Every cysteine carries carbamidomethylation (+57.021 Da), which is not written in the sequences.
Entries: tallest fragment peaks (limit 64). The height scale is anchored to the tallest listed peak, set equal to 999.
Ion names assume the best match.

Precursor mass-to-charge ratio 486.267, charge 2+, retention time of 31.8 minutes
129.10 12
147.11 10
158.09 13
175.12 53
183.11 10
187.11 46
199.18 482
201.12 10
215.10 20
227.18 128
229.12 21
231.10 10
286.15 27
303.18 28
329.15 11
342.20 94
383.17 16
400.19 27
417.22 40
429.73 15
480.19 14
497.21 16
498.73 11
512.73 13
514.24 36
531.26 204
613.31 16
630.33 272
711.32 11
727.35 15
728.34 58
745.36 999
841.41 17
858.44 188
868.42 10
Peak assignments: 745.36 y6+, 199.18 a2+, 630.33 y5+, 531.26 y4+, 858.44 y7+, 227.18 b2+, 342.20 b3+, 728.34 y6-NH3+, 175.12 y1+, 187.11 internal DV-CO, 417.22 y3+, 514.24 y4-NH3+, 303.18 y2+, 400.19 y3-NH3+, 286.15 y2-NH3+, 229.12 internal LD, 215.10 internal DV, 841.41 y7-NH3+, 429.73 y7++, 727.35 y6-H2O+, 158.09 y1-NH3+, 329.15 internal DVN, 201.12 internal LD-CO
Putative peptide: LLDVNNQR - 0.99
Elemental formula: C40H70N14O14 | Bond coverage: 7 of 7

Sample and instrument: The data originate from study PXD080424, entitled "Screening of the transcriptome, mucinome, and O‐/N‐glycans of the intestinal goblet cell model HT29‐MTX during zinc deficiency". The sample originates from Homo sapiens. Protein cleavage by trypsin. The mass spectrometer used was Orbitrap Eclipse, with HCD as the fragmentation method.